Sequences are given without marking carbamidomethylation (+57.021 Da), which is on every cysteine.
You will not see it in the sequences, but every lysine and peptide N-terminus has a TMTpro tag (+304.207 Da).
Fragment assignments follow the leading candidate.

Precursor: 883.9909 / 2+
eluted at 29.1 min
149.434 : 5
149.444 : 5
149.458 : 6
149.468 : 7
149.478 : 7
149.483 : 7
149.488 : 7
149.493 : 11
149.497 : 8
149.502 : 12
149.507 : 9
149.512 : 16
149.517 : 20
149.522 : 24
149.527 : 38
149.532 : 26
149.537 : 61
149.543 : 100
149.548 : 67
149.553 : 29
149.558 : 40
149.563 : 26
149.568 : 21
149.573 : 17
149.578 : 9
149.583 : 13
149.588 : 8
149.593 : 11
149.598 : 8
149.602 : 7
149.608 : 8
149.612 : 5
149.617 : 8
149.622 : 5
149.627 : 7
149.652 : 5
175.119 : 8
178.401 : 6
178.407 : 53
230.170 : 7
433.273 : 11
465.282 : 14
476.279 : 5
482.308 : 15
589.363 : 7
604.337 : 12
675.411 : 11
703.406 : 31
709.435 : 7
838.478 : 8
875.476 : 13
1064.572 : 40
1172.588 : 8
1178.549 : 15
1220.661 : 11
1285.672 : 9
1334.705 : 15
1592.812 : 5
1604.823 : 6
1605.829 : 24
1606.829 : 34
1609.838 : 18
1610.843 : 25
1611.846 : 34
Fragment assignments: y1 (175.119), y4 (482.308), y6 (709.435), y7 (838.478), y9 (1064.572), y11 (1220.661), y12 (1334.705), b1 (433.273), b3 (604.337), b4 (703.406), b8 (1172.588), b9 (1285.672), y4-NH3 (465.282), a4 (675.411), prec-NH3^2 (875.476)
Peptide call: QNGVPEENLPPIR
Est. probability: 0.99
Molecular formula: C71[13C]7H128N20[15N]2O24
Matched intensity: 19%
Backbone bonds with an ion: 9 of 12
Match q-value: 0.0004
Taxon: Homo sapiens
Neutral mass: 1765.967 Da

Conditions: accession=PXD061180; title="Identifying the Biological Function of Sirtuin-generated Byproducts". The sample was obtained from Homo sapiens. Experimental condition: strain: HCT116; material: cell lysate; extract: soluble fraction after 48-58 °C heat gradient; multiplexed treatments: water control, O-acetyl-ADP-ribose, ADP-ribose, nicotinamide, NAD, AMP (1 mM each). Protein digestion was performed with trypsin. MS/MS on Orbitrap Fusion Lumos, fragmentation by HCD.